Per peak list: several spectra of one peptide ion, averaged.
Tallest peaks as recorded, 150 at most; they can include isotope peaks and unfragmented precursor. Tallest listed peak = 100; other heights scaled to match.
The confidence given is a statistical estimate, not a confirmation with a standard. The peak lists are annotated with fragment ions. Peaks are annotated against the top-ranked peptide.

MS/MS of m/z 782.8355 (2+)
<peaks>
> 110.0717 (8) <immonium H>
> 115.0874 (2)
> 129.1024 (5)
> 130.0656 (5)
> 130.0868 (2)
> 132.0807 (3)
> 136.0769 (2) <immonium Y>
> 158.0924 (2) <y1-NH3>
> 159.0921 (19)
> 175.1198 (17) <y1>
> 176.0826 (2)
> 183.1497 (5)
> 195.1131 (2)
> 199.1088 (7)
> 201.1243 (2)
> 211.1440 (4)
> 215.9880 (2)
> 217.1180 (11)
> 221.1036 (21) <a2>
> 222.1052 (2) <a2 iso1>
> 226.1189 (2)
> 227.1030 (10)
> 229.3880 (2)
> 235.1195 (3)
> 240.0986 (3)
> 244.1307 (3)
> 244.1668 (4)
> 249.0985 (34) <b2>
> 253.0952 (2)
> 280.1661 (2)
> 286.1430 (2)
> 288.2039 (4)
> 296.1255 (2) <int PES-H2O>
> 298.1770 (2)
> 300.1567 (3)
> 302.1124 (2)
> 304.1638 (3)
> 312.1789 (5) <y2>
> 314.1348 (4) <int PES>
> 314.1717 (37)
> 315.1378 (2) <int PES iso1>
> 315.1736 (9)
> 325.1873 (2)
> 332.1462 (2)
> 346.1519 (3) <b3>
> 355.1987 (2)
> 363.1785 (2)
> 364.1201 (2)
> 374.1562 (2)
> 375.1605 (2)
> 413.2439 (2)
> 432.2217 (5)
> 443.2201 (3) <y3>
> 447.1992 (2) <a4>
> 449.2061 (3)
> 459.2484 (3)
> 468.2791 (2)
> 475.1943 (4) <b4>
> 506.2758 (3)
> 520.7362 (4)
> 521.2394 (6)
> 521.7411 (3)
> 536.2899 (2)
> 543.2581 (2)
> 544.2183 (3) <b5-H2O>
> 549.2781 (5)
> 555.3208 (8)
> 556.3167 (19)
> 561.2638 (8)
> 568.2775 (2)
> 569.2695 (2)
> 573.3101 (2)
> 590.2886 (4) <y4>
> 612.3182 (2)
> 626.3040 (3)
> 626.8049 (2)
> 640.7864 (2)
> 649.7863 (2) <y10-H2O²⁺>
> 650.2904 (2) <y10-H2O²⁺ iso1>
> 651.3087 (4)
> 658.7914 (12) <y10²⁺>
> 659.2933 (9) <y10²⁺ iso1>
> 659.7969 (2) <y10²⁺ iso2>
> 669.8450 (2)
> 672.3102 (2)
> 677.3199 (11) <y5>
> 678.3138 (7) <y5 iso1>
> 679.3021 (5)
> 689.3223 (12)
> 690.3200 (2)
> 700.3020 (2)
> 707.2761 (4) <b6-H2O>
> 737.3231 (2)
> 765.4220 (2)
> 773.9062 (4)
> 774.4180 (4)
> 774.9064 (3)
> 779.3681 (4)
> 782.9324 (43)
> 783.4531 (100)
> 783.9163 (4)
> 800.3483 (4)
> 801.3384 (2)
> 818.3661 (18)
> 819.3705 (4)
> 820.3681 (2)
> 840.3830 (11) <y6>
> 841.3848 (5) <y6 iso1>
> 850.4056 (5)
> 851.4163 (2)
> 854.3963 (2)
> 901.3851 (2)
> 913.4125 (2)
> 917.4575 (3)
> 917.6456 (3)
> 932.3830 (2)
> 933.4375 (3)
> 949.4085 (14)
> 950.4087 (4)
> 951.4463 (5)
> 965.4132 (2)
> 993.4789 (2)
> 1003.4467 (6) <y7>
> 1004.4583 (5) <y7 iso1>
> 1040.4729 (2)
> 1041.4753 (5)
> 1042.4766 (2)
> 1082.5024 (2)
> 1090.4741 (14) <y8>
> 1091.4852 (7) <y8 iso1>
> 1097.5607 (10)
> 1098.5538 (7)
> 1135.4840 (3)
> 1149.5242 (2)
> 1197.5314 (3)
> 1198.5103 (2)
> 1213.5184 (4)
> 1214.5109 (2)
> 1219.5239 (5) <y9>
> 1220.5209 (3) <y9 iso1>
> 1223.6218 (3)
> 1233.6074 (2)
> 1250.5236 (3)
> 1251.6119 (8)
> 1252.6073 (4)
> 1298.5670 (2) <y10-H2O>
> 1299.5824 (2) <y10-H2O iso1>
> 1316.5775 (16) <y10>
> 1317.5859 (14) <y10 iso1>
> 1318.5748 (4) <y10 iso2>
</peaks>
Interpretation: E(pyro)HPESYYSFMHR (confidence 99%)
Backbone bonds with an ion: 10 of 11 | Taxon: Escherichia coli | Residues whose order the peaks leave open: E1-H2

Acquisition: The sample was taken from Escherichia coli. The technique used to fragment the peptides was HCD.